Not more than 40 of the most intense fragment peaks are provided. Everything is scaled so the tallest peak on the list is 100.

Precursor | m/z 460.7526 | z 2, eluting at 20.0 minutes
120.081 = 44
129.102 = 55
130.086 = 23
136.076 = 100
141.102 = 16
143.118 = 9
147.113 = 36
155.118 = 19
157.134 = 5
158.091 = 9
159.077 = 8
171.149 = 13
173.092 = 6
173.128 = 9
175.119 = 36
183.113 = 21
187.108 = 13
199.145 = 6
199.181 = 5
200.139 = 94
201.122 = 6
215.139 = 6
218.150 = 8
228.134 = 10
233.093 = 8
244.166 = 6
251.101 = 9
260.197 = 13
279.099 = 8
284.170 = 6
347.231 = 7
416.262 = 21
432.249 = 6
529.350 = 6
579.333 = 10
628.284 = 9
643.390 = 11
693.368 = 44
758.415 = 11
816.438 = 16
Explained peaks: {"y1 +K": 147.113, "y2 +H": 284.170, "y5 +FVY": 693.368, "b2 +NI": 228.134, "y1-H2O": 129.102, "y1-NH3": 130.086, "a2": 200.139, "Imm-F": 120.081, "Imm-Y": 136.076}
Match: NIFVYHK
Certainty: very likely
Monoisotopic mass: 919.4916 Da
Precursor error: -1.0 ppm
Backbone bonds with an ion: 3 of 6
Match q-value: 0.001
Precursor neutral mass: 919.491 Da
Residues whose order the peaks leave open: N1-I2, F3-Y5

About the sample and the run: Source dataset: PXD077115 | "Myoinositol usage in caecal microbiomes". The sample is from Gallus gallus. Conditions of this sample: material: enrichment culture cell pellet from caecal digesta; treatment: 13C-labelled myo-inositol, 1 mM; dose: 1 mM; time: 8 hour incubation; medium: anaerobic minimal medium, 39 °C. Protein cleavage by trypsin. Data were collected with HCD fragmentation on Q Exactive HF.